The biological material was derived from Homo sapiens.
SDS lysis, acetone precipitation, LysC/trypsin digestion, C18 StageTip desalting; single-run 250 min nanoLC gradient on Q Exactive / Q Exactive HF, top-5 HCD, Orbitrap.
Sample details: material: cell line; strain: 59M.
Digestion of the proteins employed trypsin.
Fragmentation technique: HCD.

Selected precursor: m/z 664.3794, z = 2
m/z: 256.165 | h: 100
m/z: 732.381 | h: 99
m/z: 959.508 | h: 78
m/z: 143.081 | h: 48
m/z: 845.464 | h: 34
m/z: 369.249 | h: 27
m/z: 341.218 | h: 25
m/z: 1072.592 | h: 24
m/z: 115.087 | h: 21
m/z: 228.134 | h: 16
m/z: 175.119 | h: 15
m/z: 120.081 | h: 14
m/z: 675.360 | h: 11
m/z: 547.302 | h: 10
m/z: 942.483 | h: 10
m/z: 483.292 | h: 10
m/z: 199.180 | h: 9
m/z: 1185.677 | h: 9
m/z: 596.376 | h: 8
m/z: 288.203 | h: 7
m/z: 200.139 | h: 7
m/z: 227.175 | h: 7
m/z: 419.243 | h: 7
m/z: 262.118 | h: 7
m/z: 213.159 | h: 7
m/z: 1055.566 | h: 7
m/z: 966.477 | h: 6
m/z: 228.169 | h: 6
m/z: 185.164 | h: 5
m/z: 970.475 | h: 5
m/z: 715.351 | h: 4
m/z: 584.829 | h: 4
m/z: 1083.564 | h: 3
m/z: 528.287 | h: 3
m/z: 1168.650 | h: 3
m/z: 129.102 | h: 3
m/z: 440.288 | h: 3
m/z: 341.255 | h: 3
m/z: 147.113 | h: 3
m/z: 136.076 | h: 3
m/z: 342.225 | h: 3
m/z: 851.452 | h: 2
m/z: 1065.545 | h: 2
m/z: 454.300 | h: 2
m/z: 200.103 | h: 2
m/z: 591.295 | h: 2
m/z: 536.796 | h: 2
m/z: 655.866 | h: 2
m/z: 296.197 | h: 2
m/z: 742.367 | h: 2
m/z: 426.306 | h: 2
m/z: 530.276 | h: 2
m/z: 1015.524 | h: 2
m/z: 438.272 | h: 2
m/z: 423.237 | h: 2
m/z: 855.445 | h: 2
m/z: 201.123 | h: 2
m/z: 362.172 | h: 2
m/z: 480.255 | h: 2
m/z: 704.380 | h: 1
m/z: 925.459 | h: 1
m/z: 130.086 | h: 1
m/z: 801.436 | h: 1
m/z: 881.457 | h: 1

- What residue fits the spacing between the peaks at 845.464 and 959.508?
  A difference of 114.044 is observed; it matches asparagine (N), residue mass 114.043.

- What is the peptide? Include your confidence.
  [Carbamyl]-VLLNIGQQMLR - 99%

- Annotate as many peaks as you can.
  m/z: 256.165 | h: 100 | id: b2
m/z: 732.381 | h: 99 | id: y6
m/z: 959.508 | h: 78 | id: y8
m/z: 143.081 | h: 48 | id: b1
m/z: 845.464 | h: 34 | id: y7
m/z: 369.249 | h: 27 | id: b3
m/z: 341.218 | h: 25 | id: int(LLN)
m/z: 1072.592 | h: 24 | id: y9
m/z: 115.087 | h: 21 | id: a1
m/z: 228.134 | h: 16 | id: int(LN)
m/z: 175.119 | h: 15 | id: y1
m/z: 120.081 | h: 14 | id: none
m/z: 675.360 | h: 11 | id: y5
m/z: 547.302 | h: 10 | id: y4
m/z: 942.483 | h: 10 | id: y8-NH3
m/z: 483.292 | h: 10 | id: b4
m/z: 199.180 | h: 9 | id: int(LL-CO)
m/z: 1185.677 | h: 9 | id: y10
m/z: 596.376 | h: 8 | id: b5
m/z: 288.203 | h: 7 | id: y2
m/z: 200.139 | h: 7 | id: int(LN-CO)
m/z: 227.175 | h: 7 | id: int(LL)
m/z: 419.243 | h: 7 | id: y3
m/z: 262.118 | h: 7 | id: none
m/z: 213.159 | h: 7 | id: none
m/z: 1055.566 | h: 7 | id: y9-NH3
m/z: 966.477 | h: 6 | id: none
m/z: 228.169 | h: 6 | id: a2
m/z: 185.164 | h: 5 | id: none
m/z: 970.475 | h: 5 | id: none
m/z: 715.351 | h: 4 | id: y6-NH3
m/z: 584.829 | h: 4 | id: y10-NH3^2
m/z: 1083.564 | h: 3 | id: none
m/z: 528.287 | h: 3 | id: y9-NH3^2
m/z: 1168.650 | h: 3 | id: y10-NH3
m/z: 129.102 | h: 3 | id: none
m/z: 440.288 | h: 3 | id: none
m/z: 341.255 | h: 3 | id: a3
m/z: 147.113 | h: 3 | id: none
m/z: 136.076 | h: 3 | id: none
m/z: 342.225 | h: 3 | id: none
m/z: 851.452 | h: 2 | id: none
m/z: 1065.545 | h: 2 | id: none
m/z: 454.300 | h: 2 | id: int(LLNI)
m/z: 200.103 | h: 2 | id: none
m/z: 591.295 | h: 2 | id: none
m/z: 536.796 | h: 2 | id: y9^2
m/z: 655.866 | h: 2 | id: prec-NH3^2
m/z: 296.197 | h: 2 | id: none
m/z: 742.367 | h: 2 | id: none
m/z: 426.306 | h: 2 | id: none
m/z: 530.276 | h: 2 | id: y4-NH3
m/z: 1015.524 | h: 2 | id: none
m/z: 438.272 | h: 2 | id: none
m/z: 423.237 | h: 2 | id: y7^2
m/z: 855.445 | h: 2 | id: none
m/z: 201.123 | h: 2 | id: none
m/z: 362.172 | h: 2 | id: none
m/z: 480.255 | h: 2 | id: y8^2
m/z: 704.380 | h: 1 | id: none
m/z: 925.459 | h: 1 | id: none
m/z: 130.086 | h: 1 | id: none
m/z: 801.436 | h: 1 | id: none
m/z: 881.457 | h: 1 | id: none

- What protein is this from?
  High affinity cationic amino acid transporter 1 (SLC7A1, P30825), residues 5 to 15.